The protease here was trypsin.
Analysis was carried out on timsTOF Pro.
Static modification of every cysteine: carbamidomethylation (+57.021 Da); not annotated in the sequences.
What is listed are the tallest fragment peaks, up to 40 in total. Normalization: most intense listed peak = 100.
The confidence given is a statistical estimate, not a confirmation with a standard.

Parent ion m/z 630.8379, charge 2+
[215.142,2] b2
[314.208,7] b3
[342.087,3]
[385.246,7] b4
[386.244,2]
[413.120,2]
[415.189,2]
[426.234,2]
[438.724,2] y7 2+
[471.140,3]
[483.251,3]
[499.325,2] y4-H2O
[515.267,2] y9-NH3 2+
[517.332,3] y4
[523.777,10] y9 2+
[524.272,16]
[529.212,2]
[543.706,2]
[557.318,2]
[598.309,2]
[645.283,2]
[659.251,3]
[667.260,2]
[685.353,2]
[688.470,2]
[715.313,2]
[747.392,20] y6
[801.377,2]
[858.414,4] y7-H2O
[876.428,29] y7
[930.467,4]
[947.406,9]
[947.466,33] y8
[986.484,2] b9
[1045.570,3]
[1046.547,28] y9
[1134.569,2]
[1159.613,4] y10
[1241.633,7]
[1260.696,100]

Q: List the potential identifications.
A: {"TLVAEN(+0.98)DELKK": 0.95}

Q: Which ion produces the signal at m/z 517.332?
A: m/z 517.332 is due to y4, that is, the last 4 residues (ELKK), charge 1+.

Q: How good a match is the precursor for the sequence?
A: The theoretical value, m/z 630.8377, yields a relative error of +0.3 ppm.

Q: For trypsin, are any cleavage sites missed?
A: missed=1; after K10.